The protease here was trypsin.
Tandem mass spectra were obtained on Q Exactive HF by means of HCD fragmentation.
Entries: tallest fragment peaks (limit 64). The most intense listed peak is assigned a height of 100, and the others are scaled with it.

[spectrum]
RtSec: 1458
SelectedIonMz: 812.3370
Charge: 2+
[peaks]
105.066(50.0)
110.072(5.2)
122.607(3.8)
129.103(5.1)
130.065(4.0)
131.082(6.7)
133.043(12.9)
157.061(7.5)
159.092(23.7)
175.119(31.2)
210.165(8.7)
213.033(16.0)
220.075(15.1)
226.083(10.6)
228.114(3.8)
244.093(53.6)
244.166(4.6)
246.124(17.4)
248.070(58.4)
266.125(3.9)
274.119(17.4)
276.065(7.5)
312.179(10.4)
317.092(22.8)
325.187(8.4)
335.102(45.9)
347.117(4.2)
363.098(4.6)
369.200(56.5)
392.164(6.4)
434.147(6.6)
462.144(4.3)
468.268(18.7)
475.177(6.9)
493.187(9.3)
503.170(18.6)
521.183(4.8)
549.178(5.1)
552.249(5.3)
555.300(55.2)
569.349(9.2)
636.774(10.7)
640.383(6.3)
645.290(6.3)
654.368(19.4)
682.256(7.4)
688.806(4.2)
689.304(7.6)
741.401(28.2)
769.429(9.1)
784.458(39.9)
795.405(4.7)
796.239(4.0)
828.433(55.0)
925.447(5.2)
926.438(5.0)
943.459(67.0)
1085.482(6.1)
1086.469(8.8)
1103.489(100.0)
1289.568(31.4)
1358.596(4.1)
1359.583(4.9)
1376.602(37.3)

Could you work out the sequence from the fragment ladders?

A neutral mass of 1622.659 Da follows from the precursor at m/z 812.3370 with charge 2+.

y series read C-terminus first; origin at water plus a proton (19.018):
y1 175.119: +156.101 = R
y2 312.179: +137.060 = H
y3 369.200: +57.021 = G
y4 468.268: +99.068 = V
y5 555.300: +87.032 = S
y6 654.368: +99.068 = V
y7 741.401: +87.033 = S
y8 828.433: +87.032 = S
y9 943.459: +115.026 = D
y10 1103.489: +160.030 = C(+57.02)
y11 1289.568: +186.079 = W
y12 1376.602: +87.034 = S
Interval from the last y ion to the full peptide (MH+): 247.06 = possibly C(+57.02) + S

b series (read from the N-terminus; start 1.007, a proton):
b2 248.070: +247.063 = possibly C(+57.02) + S
b3 335.102: +87.032 = S
b4 521.183: +186.081 = W
b6 796.239: +275.056 = possibly C(+57.02) + D

Reading, N- to C-terminus: [gap 247.063]SWC(+57.02)DSSVSVGHR (unresolved stretches are given as masses).

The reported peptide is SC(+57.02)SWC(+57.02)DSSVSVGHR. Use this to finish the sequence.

SC(+57.02) accounts for the 247.063 gap (calc. 247.063).
Whole peptide: calculated 1622.657 Da, measured 1622.659.

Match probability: 99%
Fragment annotation: y1 (175.119), y2 (312.179), y3 (369.200), y4 (468.268), y5 (555.300), y6 (654.368), y7 (741.401), y8 (828.433), y9 (943.459), y10 (1103.489), y10++ (552.249), y11 (1289.568), y11++ (645.290), y12 (1376.602), y12++ (688.806), b2 (248.070), b3 (335.102), b4 (521.183), b6 (796.239), y9-H2O (925.447), y9-NH3 (926.438), y10-H2O (1085.482), y10-NH3 (1086.469), y11-NH3++ (636.774), y12-H2O (1358.596), y12-NH3 (1359.583), b3-H2O (317.092), b4-H2O (503.170), a2 (220.075), a4 (493.187), internal-SW-CO (246.124), internal-SW (274.119), internal-C(+57.02)D (276.065), internal-WC(+57.02) (347.117), internal-C(+57.02)DS (363.098), internal-C(+57.02)SW (434.147), internal-WC(+57.02)D (462.144), internal-SWC(+57.02)D (549.178), Imm-H (110.072), Imm-C(cam) (133.043), Imm-W (159.092)